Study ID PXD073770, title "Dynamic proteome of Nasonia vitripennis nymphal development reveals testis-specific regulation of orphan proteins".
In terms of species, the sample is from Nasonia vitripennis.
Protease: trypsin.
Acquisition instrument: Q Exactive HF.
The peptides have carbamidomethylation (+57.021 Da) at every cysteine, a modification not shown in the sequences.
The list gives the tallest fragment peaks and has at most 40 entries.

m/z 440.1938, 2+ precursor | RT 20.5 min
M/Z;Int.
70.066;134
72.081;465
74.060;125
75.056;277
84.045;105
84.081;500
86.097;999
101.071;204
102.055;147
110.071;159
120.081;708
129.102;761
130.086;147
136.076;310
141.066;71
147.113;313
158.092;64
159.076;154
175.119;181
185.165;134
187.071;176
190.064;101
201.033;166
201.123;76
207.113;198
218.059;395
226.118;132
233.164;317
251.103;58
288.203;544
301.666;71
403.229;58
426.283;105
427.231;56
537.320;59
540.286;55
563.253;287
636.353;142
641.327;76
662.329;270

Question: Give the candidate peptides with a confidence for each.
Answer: GCVCDIR
Probability correct: 99%

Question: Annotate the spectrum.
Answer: 72.08 immonium V, 86.10 immonium L/I, 158.09 y1-NH3, 175.12 y1, 190.06 a2, 218.06 b2, 288.20 y2, 403.23 y3, 662.33 y5

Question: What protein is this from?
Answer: Obscurin (A0A7M7QAM3), residues 4454 to 4460 (shared; other genes: 8).

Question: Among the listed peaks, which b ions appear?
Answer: b2.

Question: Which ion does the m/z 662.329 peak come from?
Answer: The ion observed at m/z 662.329 is y5. It represents the last 5 residues (VCDIR), charge 1+.